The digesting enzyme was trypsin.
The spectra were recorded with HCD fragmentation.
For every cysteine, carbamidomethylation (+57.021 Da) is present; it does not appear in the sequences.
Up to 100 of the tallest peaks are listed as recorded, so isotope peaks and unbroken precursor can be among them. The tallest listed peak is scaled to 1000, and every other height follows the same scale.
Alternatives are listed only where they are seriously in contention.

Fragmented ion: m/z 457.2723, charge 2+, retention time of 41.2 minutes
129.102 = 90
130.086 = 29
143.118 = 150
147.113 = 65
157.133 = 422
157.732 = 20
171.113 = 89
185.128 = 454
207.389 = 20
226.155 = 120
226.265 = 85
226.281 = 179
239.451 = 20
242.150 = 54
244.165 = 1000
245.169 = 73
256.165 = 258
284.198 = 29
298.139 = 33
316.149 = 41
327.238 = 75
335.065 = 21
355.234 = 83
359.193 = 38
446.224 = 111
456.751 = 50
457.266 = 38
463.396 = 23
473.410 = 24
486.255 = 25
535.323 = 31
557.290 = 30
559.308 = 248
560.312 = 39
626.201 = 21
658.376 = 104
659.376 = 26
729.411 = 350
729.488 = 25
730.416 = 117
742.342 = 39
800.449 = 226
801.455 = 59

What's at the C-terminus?
K, lysine.

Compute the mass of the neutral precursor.
With 1.00728 as the proton mass, (m/z − 1.00728) × 2 = 912.530 Da.

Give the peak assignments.
y1 147.113, y2 244.165, y3 359.193, y4 446.224, y5 559.308, y6 658.376, y7 729.411, y8 800.449, b2 185.128, b3 256.165, b4 355.234, y1-18 129.102, y1-17 130.086, y2-18 226.155, a2 157.133, a4 327.238, int. AV-28 143.118, int. AV 171.113, int. AAV 242.150, int. AVI 284.198, int. ISD-18 298.139, int. ISD 316.149, y2 13C 245.169, y5 13C 560.312, y6 13C 659.376, y7 13C 730.416, y8 13C 801.455

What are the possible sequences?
{"LAAVISDPK": 0.99}

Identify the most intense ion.
The peak at m/z 244.165 is the ion y2, which here means the last 2 residues (PK), charge 1+.

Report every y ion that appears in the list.
y1, y2, y3, y4, y5, y6, y7 and y8.